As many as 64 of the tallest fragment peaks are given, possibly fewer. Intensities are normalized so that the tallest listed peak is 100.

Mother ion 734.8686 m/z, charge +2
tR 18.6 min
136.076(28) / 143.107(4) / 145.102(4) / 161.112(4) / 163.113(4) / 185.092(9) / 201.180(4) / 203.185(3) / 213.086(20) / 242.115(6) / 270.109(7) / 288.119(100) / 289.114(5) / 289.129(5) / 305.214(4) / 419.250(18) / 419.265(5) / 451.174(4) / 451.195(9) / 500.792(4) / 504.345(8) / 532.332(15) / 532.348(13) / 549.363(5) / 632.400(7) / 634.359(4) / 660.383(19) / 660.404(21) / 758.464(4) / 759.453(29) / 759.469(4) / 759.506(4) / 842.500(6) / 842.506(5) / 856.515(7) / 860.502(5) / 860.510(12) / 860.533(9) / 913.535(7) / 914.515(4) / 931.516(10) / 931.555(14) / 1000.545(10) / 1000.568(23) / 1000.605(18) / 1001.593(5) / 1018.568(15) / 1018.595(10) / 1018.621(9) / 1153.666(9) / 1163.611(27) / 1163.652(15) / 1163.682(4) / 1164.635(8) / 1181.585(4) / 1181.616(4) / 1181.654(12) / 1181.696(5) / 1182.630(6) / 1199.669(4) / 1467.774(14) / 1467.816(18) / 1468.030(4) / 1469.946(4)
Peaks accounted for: 136.076 -> imm. Y, 185.092 -> internal-PD-28, 213.086 -> internal-PD, 270.109 -> y3-18, 288.119 -> y3, 305.214 -> intact tag, 419.250 -> b1, 451.174 -> y4, 504.345 -> a2, 532.332 -> b2, 632.400 -> a3, 660.404 -> b3, 759.469 -> b4, 842.506 -> b5-18, 860.510 -> b5, 913.535 -> b6-18, 914.515 -> b6-17, 931.555 -> b6, 1000.568 -> b7-18, 1018.595 -> b7, 1163.652 -> b8-18, 1164.635 -> b8-17, 1181.654 -> b8
Top hit: [iTRAQ8plex]-NLQVTASYPDG
Match confidence: 0.99
Modified residues: an iTRAQ 8-plex tag on the N-terminus | Explained intensity: 51% | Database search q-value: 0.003 | Precursor neutral mass: 1467.723 Da | Residues whose order the peaks leave open: P9-G11

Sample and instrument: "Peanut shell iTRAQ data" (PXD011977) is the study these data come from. Species sampled: Arachis hypogaea. Sample details: run type: fraction series; material: shell; extract: high-pH reversed-phase peptide fraction; itraq channels: mixed treatment conditions. Proteins were proteolysed with trypsin. Instrument = TripleTOF 5600.